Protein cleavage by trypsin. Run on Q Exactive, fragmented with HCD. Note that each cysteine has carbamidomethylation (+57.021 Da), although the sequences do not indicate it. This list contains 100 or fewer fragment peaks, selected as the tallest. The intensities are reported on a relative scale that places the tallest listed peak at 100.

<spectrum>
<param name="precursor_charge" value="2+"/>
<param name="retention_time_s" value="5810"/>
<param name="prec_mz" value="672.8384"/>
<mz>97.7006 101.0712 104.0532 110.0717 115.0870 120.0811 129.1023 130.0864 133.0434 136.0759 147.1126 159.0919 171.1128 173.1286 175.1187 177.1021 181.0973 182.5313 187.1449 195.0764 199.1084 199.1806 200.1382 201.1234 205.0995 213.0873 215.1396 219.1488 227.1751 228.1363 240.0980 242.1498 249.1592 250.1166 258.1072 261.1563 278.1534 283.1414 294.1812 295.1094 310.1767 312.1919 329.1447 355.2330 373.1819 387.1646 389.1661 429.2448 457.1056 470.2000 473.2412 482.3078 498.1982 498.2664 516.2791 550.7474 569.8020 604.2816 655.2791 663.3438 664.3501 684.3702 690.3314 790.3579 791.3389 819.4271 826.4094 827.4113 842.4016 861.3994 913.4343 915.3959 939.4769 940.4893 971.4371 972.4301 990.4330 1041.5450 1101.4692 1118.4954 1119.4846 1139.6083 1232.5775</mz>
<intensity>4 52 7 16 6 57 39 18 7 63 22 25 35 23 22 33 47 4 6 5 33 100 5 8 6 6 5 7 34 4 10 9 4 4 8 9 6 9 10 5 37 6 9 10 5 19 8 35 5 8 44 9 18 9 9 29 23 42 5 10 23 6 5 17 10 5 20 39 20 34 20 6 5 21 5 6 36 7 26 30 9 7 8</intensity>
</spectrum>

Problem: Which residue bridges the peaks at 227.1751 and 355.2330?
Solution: The separation is 128.0579, consistent with glutamine (Q) at residue mass 128.0586.

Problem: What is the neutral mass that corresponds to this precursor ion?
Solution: Evaluating 2 × (m/z − 1.00728) gives 1343.662 Da.

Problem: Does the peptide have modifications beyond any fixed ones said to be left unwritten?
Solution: No, none.

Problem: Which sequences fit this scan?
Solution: LLQEAWMYYK
Chance of being right: 99%

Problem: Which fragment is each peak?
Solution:
199.1806  a2
136.0759  Y immonium
101.0712  Q immonium
473.2412  y3
604.2816  y4
129.1023  y1-H2O
310.1767  y2
990.4330  y7
227.1751  b2
861.3994  y6
1118.4954  y8
550.7474  y8-H2O^2
1101.4692  y8-NH3
159.0919  W immonium
147.1126  y1
387.1646  y5-NH3^2
130.0864  y1-NH3
790.3579  y5
240.0980  internal-QE-H2O
355.2330  b3
329.1447  internal-QEA
242.1498  internal-LQ
258.1072  internal-QE
389.1661  internal-AWM
104.0532  M immonium
972.4301  y7-H2O
295.1094  internal-MY